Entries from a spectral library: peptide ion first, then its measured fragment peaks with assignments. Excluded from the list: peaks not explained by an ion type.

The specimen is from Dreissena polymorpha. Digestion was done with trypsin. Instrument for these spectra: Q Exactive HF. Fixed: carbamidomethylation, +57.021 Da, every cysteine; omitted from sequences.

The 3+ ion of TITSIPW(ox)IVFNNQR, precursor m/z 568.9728
120.081/197 (imm F); 158.092/19 (y(1)-NH3); 171.076/17 (int TS-H2O); 175.119/115 (y(1)); 187.144/999 (a(2))
189.087/38 (int TS); 201.123/14 (int SI); 215.139/247 (b(2)); 229.092/16 (int NN); 243.109/13 (int NQ)
262.117/30 (int FN); 272.139/241 (int PW(ox)-CO); 286.149/43 (y(2)-NH3); 298.177/12 (b(3)-H2O); 300.134/515 (int PW(ox))
303.176/34 (y(2)); 385.209/135 (b(4)-H2O); 400.193/49 (y(3)-NH3); 403.219/34 (b(4)); 413.218/181 (int IPW(ox))
417.221/78 (y(3)); 498.290/118 (b(5)-H2O); 512.287/43 (int PW(ox)IV); 516.300/36 (b(5)); 531.263/236 (y(4))
661.307/58 (y(5)-NH3); 678.332/780 (y(5)); 760.374/43 (y(6)-NH3); 777.401/557 (y(6)); 797.420/48 (b(7)-H2O)
815.429/14 (b(7)); 873.451/17 (y(7)-NH3); 890.486/354 (y(7)); 1092.568/66 (y(8)); 1189.612/145 (y(9))
P(correct): 0.90

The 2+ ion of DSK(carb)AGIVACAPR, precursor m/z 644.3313
112.087/25 (imm R-NH3); 129.113/23 (imm R); 158.092/23 (y(1)-NH3); 175.071/46 (a(2)); 175.119/186 (y(1))
203.066/53 (b(2)); 242.150/23 (int AGI); 255.145/166 (y(2)-NH3); 272.171/137 (y(2)); 326.183/26 (y(3)-NH3)
343.208/80 (y(3)); 356.155/247 (b(3)-H2O); 357.138/115 (b(3)-NH3); 374.167/278 (b(3)); 485.198/71 (b(5)-NH3)
503.239/158 (y(4)); 574.277/362 (y(5)); 673.345/751 (y(6)); 786.427/147 (y(7)); 843.451/999 (y(8))
914.488/810 (y(9))
P(correct): 0.90